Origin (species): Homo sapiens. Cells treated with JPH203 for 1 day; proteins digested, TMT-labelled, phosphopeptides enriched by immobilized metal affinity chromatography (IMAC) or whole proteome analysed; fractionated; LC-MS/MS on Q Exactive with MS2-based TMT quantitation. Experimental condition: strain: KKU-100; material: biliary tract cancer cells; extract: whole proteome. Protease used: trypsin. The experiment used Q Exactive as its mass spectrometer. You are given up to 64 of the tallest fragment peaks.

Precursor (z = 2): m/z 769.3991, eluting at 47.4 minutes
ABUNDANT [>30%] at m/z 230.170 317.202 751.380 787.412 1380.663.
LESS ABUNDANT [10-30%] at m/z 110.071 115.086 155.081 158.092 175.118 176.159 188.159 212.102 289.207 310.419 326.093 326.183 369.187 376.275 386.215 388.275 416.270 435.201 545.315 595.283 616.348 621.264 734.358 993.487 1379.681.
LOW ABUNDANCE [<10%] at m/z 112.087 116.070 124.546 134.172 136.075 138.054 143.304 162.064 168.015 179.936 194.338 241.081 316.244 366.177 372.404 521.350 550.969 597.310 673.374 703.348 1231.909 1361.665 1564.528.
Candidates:
1) [+229.1629]-SVQ[+0.9840]AGNPGGPGPGGR: 99%
Monoisotopic mass: 1536.7848 Da
Precursor error: -0.7 ppm
Explained intensity: 58%
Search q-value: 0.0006
Protein: Far upstream element-binding protein 1 (FUBP1, Q96AE4)
Taxon: Homo sapiens
Measured neutral mass: 1536.784 Da
Ions assigned:
imm. R-NH3	112.087
int PG	155.081
y1-NH3	158.092
y1	175.118
int NP	212.102
tag ion	230.170
a1	289.207
b1	317.202
int PGGPG	366.177
y4-NH3	369.187
y4	386.215
a2	388.275
b2	416.270
b3	545.315
y7	597.310
b4	616.348
b5	673.374
y9-NH3	734.358
y9	751.380
b6	787.412
y12	993.487